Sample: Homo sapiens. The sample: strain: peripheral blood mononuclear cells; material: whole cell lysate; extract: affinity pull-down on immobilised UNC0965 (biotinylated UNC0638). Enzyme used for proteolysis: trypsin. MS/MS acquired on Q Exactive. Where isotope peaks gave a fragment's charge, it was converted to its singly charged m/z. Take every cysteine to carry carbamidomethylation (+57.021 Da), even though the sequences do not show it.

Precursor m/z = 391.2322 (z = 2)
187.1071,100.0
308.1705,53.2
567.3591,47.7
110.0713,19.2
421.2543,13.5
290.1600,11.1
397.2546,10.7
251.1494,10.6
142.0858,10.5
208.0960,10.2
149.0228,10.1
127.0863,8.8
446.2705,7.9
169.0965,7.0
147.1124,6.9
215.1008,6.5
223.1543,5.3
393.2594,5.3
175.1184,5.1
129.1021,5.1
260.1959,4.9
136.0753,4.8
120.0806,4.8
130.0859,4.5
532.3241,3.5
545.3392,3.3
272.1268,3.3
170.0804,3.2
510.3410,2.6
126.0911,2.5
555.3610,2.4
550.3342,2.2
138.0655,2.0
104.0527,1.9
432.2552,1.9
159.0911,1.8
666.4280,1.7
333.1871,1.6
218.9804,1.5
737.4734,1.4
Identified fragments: y1 = 147.11, y2 = 260.20, y3 = 397.25, y4 = 510.34, y5 = 567.36, y6 = 666.43, b2 = 215.10, b3 = 272.13, y1-H2O = 129.10, y1-NH3 = 130.09, y5-NH3 = 550.33, a2 = 187.11, int. LH-CO = 223.15, int. LH = 251.15, int. GLH = 308.17, int. GLHL = 421.25, imm H = 110.07
Top candidate: DVGLHLK, leaning; else DVGLHIK, doubtful
Neutral mass: 780.450 Da